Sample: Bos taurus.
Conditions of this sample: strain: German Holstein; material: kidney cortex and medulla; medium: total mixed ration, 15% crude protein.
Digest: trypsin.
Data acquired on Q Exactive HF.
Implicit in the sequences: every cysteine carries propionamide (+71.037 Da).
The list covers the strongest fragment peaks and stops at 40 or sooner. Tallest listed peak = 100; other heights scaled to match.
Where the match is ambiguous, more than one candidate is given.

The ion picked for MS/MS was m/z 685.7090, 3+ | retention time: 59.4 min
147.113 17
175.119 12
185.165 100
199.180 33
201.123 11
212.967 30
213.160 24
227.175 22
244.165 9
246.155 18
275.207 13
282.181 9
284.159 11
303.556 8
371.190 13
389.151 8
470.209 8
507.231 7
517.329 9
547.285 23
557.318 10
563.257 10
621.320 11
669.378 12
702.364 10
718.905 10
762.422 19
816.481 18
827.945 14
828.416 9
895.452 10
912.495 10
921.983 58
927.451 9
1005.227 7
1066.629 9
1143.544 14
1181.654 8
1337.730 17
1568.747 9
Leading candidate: VISTMSVGVDHLALDEIKK, 0.99
Intensity explained: 55%; Backbone bonds with an ion: 11 of 18; Organism: Bos taurus
Ion assignments: y1 at 147.113, a2 at 185.165, internal IS at 201.123, b2 at 213.160, y2 at 275.207, b3-H2O at 282.181, internal VGVD at 371.190, y4 at 517.329, y12 2+ at 669.378, y13 2+ at 718.905, y14 2+ at 762.422, y7 at 816.481, y15 2+ at 827.945, y17 2+ at 921.983, y9 at 1066.629, y10 at 1181.654, y12 at 1337.730